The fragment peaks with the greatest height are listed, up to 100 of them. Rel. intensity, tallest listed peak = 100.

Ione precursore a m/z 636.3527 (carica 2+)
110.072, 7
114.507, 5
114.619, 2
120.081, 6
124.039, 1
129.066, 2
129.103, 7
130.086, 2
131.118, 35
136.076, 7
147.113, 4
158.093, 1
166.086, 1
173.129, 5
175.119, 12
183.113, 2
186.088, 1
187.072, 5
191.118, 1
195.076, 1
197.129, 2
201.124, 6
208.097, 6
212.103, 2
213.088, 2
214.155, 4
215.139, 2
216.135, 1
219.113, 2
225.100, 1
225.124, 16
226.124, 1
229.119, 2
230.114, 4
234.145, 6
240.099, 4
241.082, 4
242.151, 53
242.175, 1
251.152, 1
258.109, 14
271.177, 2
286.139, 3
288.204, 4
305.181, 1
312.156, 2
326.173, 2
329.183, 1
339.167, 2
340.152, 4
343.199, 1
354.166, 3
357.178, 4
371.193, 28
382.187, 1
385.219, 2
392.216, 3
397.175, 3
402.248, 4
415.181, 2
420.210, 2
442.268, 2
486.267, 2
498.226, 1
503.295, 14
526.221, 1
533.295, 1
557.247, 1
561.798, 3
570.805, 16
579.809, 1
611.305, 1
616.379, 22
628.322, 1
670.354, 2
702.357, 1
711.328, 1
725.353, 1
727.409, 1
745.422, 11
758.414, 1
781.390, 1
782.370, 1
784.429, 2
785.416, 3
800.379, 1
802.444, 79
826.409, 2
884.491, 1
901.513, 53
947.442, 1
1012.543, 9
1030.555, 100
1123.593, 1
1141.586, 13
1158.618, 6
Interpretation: IQEVGEITNLR [confident]
Elemental formula: C54H94N16O19
Error: +2.1 ppm
Share of listed intensity explained: 76%
Cleavages seen: 10 of 10
Organism: Homo sapiens
Observed mass: 1270.691 Da
Fragment ions: 158.093 is y_1-NH3; 175.119 is y_1; 187.072 is int. GE; 197.129 is int. IT-H2O; 201.124 is int. EV-CO; 214.155 is a_2; 215.139 is int. IT; 225.124 is b_2-NH3; 229.119 is int. EV; 230.114 is int. QE-CO; 240.099 is int. QE-H2O; 242.151 is b_2; 258.109 is int. QE; 271.177 is y_2-NH3; 286.139 is int. EVG; 288.204 is y_2; 329.183 is int. ITN; 339.167 is int. QEV-H2O; 343.199 is a_3; 354.166 is b_3-NH3; 357.178 is int. QEV; 371.193 is b_3; 385.219 is y_3-NH3; 402.248 is y_3; 415.181 is int. EVGE; 442.268 is int. ITNL; 486.267 is y_4-NH3; 503.295 is y_4; 570.805 is y_10-H2O++; 579.809 is y_10++; 616.379 is y_5; 727.409 is y_6-H2O; 745.422 is y_6; 784.429 is y_7-H2O; 785.416 is y_7-NH3; 802.444 is y_7; 884.491 is y_8-NH3; 901.513 is y_8; 1012.543 is y_9-H2O; 1030.555 is y_9; 1141.586 is y_10-NH3; 1158.618 is y_10

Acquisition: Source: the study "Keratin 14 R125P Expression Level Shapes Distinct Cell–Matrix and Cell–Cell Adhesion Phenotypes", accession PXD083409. Source species: Homo sapiens. The sample: material: integrin adhesion complexes from keratinocytes; time: 72 h culture; extract: DTBP-crosslinked integrin adhesion complex isolation, in-gel trypsin digestion. The enzyme used for digestion was trypsin. For these measurements the instrument was Q Exactive HF.